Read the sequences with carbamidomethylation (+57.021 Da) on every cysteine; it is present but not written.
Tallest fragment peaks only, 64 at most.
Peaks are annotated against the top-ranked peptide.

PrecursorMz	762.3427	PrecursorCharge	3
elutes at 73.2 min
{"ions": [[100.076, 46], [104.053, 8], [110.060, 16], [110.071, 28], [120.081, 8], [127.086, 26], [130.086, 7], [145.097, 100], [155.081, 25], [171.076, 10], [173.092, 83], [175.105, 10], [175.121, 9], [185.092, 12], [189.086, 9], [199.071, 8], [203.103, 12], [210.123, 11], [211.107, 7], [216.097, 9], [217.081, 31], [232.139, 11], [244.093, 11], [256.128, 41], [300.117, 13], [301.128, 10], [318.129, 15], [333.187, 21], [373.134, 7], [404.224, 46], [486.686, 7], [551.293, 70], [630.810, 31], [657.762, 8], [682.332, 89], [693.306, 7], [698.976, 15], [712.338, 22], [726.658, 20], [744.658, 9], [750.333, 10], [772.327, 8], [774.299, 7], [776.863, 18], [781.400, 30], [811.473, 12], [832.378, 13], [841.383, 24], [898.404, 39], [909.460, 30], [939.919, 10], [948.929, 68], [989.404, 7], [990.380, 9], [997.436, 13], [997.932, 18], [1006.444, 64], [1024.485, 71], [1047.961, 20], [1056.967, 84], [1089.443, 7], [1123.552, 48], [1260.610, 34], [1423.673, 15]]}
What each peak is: 104.05: Imm-M, 110.07: Imm-H, 120.08: Imm-F, 145.10: a2+, 155.08: b2-H2O+, 173.09: b2+, 175.11: internal-TT-CO, 175.12: y1+, 185.09: internal-TT-H2O, 189.09: internal-TD-CO, 199.07: internal-TD-H2O, 203.10: internal-TT, 216.10: internal-TN, 217.08: internal-TD, 232.14: y2+, 244.09: internal-NE, 256.13: b3-H2O+, 300.12: internal-TTD-H2O, 301.13: internal-YH, 318.13: internal-TTD, 333.19: y3+, 373.13: internal-NEE, 404.22: y4+, 551.29: y5+, 630.81: y11++, 682.33: y6+, 712.34: y12++, 776.86: y13++, 781.40: y7+, 832.38: y14-H2O++, 841.38: y14++, 898.40: y15++, 909.46: y8+, 939.92: y16-H2O++, 948.93: y16++, 997.44: y17-H2O++, 997.93: y17-NH3++, 1006.44: y17++, 1024.49: y9+, 1047.96: y18-H2O++, 1056.97: y18++, 1123.55: y10+, 1260.61: y11+, 1423.67: y12+
Best match: ATTDTNEEYHVDQVMFATGR
Probability: 99%
Lower-ranked matches: none close
Modified residues: none
Theoretical neutral mass: 2284.0066 Da
Precursor error: -0.2 ppm
Bonds covered: 18 of 19
Observed mass: 2284.006 Da

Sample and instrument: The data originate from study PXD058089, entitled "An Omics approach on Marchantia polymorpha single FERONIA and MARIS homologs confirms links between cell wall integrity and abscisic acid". The origin of the sample is Marchantia polymorpha. Sample conditions: run type: fraction series; material: thallus with rhizoids; pooled conditions: Tak-1, Tak-2, Mpfer-1, Mpmri-1; extract: strong cation exchange fractionation; fraction: SCX fraction 6. enzyme=trypsin. The spectra come from Q Exactive Plus, and fragmentation was by HCD.